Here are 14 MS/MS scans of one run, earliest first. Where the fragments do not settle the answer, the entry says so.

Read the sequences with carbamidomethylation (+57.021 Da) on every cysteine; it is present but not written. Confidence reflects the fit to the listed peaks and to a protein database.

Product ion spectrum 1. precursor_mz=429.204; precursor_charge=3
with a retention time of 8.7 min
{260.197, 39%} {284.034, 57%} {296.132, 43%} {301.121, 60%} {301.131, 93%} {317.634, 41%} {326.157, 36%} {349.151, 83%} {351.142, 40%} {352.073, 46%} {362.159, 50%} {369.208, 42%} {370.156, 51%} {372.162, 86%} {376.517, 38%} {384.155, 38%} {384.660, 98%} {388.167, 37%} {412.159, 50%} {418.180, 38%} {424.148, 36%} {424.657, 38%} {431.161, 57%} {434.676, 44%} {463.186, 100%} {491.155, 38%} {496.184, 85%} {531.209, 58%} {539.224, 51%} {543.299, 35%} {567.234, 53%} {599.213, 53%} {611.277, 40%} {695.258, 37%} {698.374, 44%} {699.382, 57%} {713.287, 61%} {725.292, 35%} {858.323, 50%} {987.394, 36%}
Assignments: y2 at 260.197 | b3 at 296.132 | y9³⁺ at 376.517 | b8²⁺ at 463.186 | y6 at 698.374 | b6 at 725.292
Top candidate: GTHEYHAETIK [uncertain, 60%]; else something unlisted [uncertain, 40%]

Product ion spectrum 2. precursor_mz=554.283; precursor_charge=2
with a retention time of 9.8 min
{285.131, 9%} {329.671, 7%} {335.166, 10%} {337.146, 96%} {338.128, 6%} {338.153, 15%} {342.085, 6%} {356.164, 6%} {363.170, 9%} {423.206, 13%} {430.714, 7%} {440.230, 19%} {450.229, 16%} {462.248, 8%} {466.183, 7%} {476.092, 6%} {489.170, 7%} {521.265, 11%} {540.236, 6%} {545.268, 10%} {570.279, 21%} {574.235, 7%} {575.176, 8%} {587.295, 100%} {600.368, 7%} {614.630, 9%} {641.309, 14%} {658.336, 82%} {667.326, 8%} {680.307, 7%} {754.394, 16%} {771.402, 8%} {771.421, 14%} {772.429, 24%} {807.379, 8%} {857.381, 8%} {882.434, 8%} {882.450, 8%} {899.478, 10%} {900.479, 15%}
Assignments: internal FH at 285.131 | y5²⁺ at 329.671 | b3 at 337.146 | y3-NH3 at 423.206 | y3 at 440.230 | b4 at 450.229 | b5 at 521.265 | precursor-H2O²⁺ at 545.268 | y4-NH3 at 570.279 | y4 at 587.295 | y5-NH3 at 641.309 | y5 at 658.336 | y6-NH3 at 754.394 | y6 at 771.421 | y7-NH3 at 882.450 | y7 at 899.478
Top candidate: [-18.0106]-EPQLAFHQR [favoured, 75%]; else something unlisted [outside chance, 25%]

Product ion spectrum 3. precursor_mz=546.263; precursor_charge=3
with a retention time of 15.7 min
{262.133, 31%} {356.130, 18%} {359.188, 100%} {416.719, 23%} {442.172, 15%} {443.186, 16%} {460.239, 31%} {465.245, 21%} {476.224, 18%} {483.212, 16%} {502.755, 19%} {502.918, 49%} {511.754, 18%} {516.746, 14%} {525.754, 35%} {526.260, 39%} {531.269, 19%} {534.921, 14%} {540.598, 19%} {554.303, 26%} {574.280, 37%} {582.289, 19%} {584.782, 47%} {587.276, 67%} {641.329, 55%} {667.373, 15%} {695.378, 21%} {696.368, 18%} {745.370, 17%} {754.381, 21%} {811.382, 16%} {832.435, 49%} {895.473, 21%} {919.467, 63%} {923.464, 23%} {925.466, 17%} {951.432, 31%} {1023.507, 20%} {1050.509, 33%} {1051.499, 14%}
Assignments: y2 at 262.133 | b3 at 356.130 | y3 at 359.188 | b9²⁺ at 476.224 | b10-H2O²⁺ at 516.746 | b10²⁺ at 525.754 | b10²⁺ M+1 at 526.260 | precursor-NH3³⁺ at 540.598 | b11²⁺ at 574.280 | y11²⁺ at 584.782 | y5 at 587.276 | y12²⁺ at 641.329 | b9 at 951.432 | b10 at 1050.509
Top candidate: MSHLGRPDGVPMPDK [probable, 90%]
PTMs: none
Calculated monoisotopic mass: 1635.7861 Da
Share of listed intensity explained: 48%
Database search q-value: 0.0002

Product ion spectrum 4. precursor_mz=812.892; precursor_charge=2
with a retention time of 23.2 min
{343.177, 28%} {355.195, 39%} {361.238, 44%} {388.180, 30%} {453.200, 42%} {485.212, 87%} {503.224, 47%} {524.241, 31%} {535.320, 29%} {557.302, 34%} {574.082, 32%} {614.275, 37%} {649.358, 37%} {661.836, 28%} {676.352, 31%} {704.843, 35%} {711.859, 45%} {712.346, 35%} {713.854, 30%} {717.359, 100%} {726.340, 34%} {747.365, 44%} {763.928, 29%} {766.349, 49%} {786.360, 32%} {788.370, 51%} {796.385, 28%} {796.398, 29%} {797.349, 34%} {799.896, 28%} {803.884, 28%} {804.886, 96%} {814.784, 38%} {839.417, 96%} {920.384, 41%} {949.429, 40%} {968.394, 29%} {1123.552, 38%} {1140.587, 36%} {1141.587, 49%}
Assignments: y3 at 361.238 | internal QAST at 388.180 | b5 at 485.212 | y12-NH3²⁺ at 661.836 | y6 at 676.352 | y13²⁺ at 711.859 | y14²⁺ at 747.365 | b8 at 786.360 | precursor-H2O²⁺ at 803.884 | y7 at 839.417 | b9 at 949.429 | y10-NH3 at 1123.552 | y10 at 1140.587 | y10 M+1 at 1141.587
Top candidate: MAT[-18.0106]QASTLYSNNITK [outside chance, 35%]; else something unlisted [favoured, 65%]

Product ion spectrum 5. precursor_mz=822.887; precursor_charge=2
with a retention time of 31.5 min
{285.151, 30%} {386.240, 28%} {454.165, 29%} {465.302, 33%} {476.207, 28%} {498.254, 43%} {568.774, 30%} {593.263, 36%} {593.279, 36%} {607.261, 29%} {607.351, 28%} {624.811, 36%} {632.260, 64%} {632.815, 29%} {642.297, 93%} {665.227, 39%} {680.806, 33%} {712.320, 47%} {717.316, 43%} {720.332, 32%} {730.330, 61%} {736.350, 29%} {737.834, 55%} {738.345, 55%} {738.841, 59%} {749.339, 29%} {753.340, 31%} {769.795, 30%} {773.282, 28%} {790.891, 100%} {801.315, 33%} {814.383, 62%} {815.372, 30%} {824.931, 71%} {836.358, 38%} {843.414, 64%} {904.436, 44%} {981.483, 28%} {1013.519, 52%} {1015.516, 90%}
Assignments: b3 at 285.151 | y9-H2O²⁺ at 498.254 | y5 at 593.279 | b6 at 632.260 | y12²⁺ at 680.806 | y6-H2O at 712.320 | y6 at 730.330 | y13²⁺ at 737.834 | precursor-CH4SO²⁺ at 790.891 | precursor-NH3²⁺ at 814.383 | y7 at 843.414 | y9 at 1013.519
Top candidate: AVNM[+15.9949]AEGIIHDTETK [probable, 85%]; else something unlisted [outside chance, 15%]
PTMs: oxidation on M4
Calculated monoisotopic mass: 1643.7825 Da
Share of listed intensity explained: 37%
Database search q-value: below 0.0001

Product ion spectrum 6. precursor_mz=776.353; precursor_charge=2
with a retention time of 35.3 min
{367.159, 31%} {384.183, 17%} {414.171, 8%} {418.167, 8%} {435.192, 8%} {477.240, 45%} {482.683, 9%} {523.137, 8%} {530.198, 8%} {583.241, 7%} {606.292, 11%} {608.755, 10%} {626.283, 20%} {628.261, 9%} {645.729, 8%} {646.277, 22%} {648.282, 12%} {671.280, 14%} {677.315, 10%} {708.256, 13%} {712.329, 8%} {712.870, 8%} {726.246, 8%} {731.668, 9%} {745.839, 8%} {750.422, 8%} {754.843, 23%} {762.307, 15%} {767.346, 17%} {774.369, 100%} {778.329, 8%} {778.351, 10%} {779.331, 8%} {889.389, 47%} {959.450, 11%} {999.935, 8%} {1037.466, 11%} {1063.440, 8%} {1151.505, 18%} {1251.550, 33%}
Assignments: b3-H2O at 384.183 | y4 at 477.240 | y5 at 606.292 | y11²⁺ at 626.283 | internal PAEWGS at 628.261 | b5-NH3 at 646.277 | y6 at 677.315 | precursor-H2O²⁺ at 767.346 | y7 at 774.369 | b6 at 778.329 | y8 at 889.389 | y11 at 1251.550
Top candidate: EK[+43.0058]TNFDPAEWGSK [probable, 85%]; else something unlisted [outside chance, 15%]
PTMs: carbamylation on K2
Calculated monoisotopic mass: 1550.7001 Da
Share of listed intensity explained: 53%

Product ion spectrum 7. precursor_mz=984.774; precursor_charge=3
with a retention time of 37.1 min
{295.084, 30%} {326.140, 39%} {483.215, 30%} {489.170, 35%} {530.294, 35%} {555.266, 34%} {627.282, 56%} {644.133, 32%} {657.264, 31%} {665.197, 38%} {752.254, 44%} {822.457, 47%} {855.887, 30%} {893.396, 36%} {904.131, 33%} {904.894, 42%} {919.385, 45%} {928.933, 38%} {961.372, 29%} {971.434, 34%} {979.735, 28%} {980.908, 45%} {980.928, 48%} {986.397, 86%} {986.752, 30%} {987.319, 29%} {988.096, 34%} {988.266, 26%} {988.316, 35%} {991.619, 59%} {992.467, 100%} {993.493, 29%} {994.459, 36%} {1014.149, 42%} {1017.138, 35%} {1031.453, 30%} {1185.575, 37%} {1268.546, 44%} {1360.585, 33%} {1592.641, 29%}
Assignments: b16²⁺ at 855.887 | b8 at 893.396 | y9 at 971.434 | y19²⁺ at 980.928 | b9 at 992.467 | b24²⁺ at 1268.546
Top candidate: HVN[+0.9840]GQDQIVPGLYACGEAACASVHGANR [uncertain, 50%]; else something unlisted [uncertain, 50%]

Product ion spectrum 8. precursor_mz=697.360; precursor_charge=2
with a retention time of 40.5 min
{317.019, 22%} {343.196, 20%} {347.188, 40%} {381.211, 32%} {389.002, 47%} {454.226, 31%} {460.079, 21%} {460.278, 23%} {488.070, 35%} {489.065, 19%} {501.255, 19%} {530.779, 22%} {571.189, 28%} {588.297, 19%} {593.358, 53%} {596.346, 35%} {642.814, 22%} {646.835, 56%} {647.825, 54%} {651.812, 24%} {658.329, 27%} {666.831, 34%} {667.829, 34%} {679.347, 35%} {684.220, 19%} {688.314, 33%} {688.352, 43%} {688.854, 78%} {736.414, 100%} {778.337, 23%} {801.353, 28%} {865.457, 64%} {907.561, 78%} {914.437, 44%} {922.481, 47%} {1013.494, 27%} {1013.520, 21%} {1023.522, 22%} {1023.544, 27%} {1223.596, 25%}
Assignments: y3 at 381.211 | b5-H2O at 454.226 | y11-H2O²⁺ at 588.297 | y5 at 593.358 | y12²⁺ at 646.835 | precursor-H2O²⁺ at 688.352 | precursor-NH3²⁺ at 688.854 | b8 at 801.353 | b9 at 914.437 | y8 at 922.481 | b10 at 1013.520 | y9 at 1023.544
Top candidate: TVT[-18.0106]STDVDIVFSK [outside chance, 20%]; else TVTS[-18.0106]TDVDIVFSK [outside chance, 10%]; else T[-18.0106]VTSTDVDIVFSK [outside chance, 10%]; else something unlisted [uncertain, 60%]
The peaks do not settle the modification site.

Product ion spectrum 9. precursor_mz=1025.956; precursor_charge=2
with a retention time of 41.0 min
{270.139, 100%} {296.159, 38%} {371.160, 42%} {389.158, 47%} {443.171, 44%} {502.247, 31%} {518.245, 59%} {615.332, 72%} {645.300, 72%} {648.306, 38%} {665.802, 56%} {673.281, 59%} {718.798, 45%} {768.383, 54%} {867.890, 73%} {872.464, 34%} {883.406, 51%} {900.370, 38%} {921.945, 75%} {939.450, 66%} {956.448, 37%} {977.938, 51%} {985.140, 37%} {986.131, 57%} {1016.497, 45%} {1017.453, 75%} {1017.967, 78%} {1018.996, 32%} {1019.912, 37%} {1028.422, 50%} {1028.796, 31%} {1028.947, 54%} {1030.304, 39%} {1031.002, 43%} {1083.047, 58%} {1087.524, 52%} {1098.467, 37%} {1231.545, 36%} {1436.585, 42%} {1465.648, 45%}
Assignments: -
Top candidate: unassigned

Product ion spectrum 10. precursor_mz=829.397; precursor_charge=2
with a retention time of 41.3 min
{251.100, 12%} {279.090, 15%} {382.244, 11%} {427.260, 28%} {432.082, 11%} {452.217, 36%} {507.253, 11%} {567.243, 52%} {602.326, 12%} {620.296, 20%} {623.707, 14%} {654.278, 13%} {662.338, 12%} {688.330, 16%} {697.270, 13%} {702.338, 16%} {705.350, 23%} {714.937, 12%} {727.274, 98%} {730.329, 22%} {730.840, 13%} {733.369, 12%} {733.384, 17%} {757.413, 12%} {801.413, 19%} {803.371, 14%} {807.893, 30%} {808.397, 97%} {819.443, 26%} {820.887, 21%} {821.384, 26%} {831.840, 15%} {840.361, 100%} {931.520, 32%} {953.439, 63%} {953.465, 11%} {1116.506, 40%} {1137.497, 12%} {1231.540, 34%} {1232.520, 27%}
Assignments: b4 at 427.260 | y3 at 452.217 | y4 at 567.243 | b6-NH3 at 688.330 | b6 at 705.350 | y5 at 727.274 | y11²⁺ at 730.329 | b7-NH3 at 801.413 | precursor-NH3²⁺ at 820.887 | precursor-NH3²⁺ M+1 at 821.384 | y6 at 840.361 | b8 at 931.520 | y7 at 953.439 | y8 at 1116.506 | y9 at 1231.540
Top candidate: VVGK[+43.0058]DYLLCDYNR [probable, 90%]
PTMs: carbamylation on K4
Calculated monoisotopic mass: 1656.7930 Da
Share of listed intensity explained: 57%

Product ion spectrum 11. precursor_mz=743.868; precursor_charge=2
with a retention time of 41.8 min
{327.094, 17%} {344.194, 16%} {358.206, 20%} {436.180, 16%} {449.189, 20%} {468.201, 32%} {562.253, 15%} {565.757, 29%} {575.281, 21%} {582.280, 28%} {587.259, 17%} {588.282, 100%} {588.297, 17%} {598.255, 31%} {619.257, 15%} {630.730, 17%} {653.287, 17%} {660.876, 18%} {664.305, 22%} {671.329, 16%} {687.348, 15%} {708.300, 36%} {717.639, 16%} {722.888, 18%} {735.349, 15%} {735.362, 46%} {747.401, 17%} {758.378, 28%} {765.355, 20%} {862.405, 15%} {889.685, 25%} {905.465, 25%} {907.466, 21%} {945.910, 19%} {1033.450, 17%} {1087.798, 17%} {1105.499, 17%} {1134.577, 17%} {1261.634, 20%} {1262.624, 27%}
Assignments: b5 at 582.280 | y5 at 588.297 | y6 at 687.348 | precursor-NH3²⁺ at 735.362 | y8 at 905.465 | y11 at 1261.634
Top candidate: PQQIDFAVPANMR [favoured, 65%]; else something unlisted [outside chance, 35%]

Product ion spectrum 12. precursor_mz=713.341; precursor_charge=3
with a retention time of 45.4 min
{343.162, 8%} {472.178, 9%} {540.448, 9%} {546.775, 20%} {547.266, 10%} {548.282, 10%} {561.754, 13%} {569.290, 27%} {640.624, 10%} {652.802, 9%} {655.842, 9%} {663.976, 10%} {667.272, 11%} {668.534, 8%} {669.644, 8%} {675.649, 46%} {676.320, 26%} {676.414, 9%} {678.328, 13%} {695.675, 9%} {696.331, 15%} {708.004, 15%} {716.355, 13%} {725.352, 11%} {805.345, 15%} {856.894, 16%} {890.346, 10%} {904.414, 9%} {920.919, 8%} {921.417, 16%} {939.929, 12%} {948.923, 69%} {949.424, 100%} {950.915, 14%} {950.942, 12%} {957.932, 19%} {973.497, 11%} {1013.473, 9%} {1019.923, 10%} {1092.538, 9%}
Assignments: y10²⁺ at 546.775 | y5 at 569.290 | y18³⁺ at 675.649 | y6 at 716.355 | b7 at 805.345 | y17-H2O²⁺ at 939.929 | y17²⁺ at 948.923 | y17²⁺ M+1 at 949.424 | y10 at 1092.538
Top candidate: LKGEMMDLQHGS[-18.0106]LFFSTSK [outside chance, 30%]; else something unlisted [favoured, 70%]

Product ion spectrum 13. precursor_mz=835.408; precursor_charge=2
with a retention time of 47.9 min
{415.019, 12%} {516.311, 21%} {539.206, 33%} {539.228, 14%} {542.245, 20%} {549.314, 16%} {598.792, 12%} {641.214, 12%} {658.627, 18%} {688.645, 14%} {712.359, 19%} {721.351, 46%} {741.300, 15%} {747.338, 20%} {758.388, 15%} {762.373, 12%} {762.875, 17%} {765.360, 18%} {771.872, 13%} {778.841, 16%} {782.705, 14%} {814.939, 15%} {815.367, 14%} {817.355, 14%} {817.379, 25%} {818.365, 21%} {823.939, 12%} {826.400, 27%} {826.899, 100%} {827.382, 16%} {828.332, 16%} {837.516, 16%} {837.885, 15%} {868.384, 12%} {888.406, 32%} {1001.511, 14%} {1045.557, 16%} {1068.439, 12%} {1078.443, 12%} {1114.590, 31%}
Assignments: b5-NH3 at 539.206 | y13-NH3²⁺ at 712.359 | b14²⁺ at 762.373 | y14-NH3²⁺ at 762.875 | y7 at 817.379 | precursor-H2O²⁺ at 826.400 | precursor-NH3²⁺ at 826.899 | y8 at 888.406 | y9 at 1001.511 | y10 at 1114.590
Top candidate: QTPNDLLAAGFEEHK [favoured, 65%]; else something unlisted [outside chance, 35%]

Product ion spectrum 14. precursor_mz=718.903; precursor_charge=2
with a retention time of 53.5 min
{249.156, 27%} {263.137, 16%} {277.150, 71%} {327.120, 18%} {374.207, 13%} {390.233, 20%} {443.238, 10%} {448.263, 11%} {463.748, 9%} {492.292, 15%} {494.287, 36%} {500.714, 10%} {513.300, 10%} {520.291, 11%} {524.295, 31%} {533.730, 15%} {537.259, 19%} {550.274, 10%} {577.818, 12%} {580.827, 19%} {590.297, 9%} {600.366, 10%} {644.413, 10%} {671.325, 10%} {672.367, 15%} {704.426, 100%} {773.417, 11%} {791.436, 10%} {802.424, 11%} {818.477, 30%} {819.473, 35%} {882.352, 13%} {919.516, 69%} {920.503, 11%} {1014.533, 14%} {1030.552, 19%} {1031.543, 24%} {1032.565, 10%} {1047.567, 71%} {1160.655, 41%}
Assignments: a2 at 249.156 | b2 at 277.150 | b3 at 390.233 | y4 at 494.287 | y9²⁺ at 524.295 | y10²⁺ at 580.827 | y6 at 704.426 | y7 at 818.477 | y8 at 919.516 | y9-NH3 at 1030.552 | y9 at 1047.567 | y10 at 1160.655
Top candidate: YLLQTNPLYLAK [probable, 90%]
PTMs: none
Calculated monoisotopic mass: 1435.8075 Da
Share of listed intensity explained: 59%
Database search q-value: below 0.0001

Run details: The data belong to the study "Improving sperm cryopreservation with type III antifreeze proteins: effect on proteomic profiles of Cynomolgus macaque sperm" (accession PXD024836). Washed sperm were sonicated in lysis buffer, and protein was quantified by BCA and digested with trypsin. Peptides were separated on a 25 cm C18 column with a nanoElute UHPLC and analysed label-free on a timsTOF Pro in PASEF mode. Sample conditions: organism: Macaca fascicularis; material: sperm. The peptides come from proteins digested with trypsin. The peptides were measured on timsTOF Pro.